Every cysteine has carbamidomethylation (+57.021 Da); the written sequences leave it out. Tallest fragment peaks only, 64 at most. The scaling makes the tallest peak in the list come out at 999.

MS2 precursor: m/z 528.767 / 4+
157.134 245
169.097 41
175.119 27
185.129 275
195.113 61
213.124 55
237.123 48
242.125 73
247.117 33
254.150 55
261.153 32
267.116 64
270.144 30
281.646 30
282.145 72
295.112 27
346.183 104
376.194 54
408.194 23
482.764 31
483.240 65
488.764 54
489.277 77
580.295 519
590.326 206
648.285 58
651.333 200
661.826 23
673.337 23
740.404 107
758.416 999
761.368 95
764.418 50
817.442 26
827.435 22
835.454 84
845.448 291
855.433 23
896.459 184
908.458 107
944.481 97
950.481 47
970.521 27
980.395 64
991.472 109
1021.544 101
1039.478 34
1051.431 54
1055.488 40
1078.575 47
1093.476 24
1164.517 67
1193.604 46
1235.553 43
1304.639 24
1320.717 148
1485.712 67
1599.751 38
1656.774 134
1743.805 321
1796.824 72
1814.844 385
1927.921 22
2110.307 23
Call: IAIASGNYEDKDAIAPHGGGR
Confidence: 0.99
Modified residues: none
Theoretical neutral mass: 2111.0396 Da
Explained intensity: 46%
Bonds covered: 17 of 20
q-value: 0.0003
Precursor neutral mass: 2111.039 Da
Peak identities:
- 157.13: a2
- 169.10: internal-AP
- 175.12: y1
- 185.13: b2
- 242.13: y5++
- 346.18: y4
- 483.24: y5
- 580.30: y6
- 651.33: y7
- 661.83: y13++
- 764.42: y8
- 835.45: y9
- 950.48: y10
- 991.47: y20-NH3++
- 1078.58: y11
- 1193.60: y12
- 1304.64: y13-H2O
- 1485.71: y14
- 1599.75: y15
- 1656.77: y16
- 1743.81: y17
- 1796.82: y18-H2O
- 1814.84: y18
- 1927.92: y19

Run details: The sample material stems from Nitrososphaera viennensis EN76. Sample details: strain: EN76; material: membrane fraction; medium: freshwater medium with ammonium chloride and pyruvate; setting: continuous bioreactor culture; extract: n-dodecyl-beta-D-maltoside solubilised membrane proteins, gel bands. The peptides come from proteins digested with trypsin. Mass spectrometer: Q Exactive HF. Peaks come from MaxQuant's processed lists, in which most multiply charged fragments are given as 1+.